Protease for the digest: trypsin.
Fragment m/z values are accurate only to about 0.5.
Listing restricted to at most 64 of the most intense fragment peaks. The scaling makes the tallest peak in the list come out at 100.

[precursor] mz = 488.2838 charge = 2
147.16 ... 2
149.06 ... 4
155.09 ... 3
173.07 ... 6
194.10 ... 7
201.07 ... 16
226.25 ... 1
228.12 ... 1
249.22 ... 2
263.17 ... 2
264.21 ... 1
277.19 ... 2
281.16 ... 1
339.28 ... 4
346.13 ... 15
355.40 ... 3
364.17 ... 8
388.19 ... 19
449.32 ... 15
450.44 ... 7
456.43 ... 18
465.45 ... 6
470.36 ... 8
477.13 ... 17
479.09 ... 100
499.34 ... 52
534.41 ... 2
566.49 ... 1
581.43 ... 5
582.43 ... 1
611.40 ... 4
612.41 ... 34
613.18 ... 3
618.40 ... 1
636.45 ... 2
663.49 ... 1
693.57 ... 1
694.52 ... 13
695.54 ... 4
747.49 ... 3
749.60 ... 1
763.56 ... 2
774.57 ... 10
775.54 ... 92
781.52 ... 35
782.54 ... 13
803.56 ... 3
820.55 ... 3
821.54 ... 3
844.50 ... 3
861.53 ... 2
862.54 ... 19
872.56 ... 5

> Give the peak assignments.
y1 +K(+8.01) = 155.09 | y3 +TV = 355.40 | y5 +GS = 499.34 | y6 +I = 612.41 | y7 +Y = 775.54 | y7++ = 388.19 | y8 +S = 862.54 | b2 +LS = 201.07 | b3 +Y = 364.17 | y8-H2O = 844.50 | b3-H2O = 346.13 | b8-H2O = 803.56 | a2 = 173.07 | a4 = 449.32 | parent-H2O++ = 479.09

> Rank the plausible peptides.
- LSYIGSTVK(+8.01), probability 0.99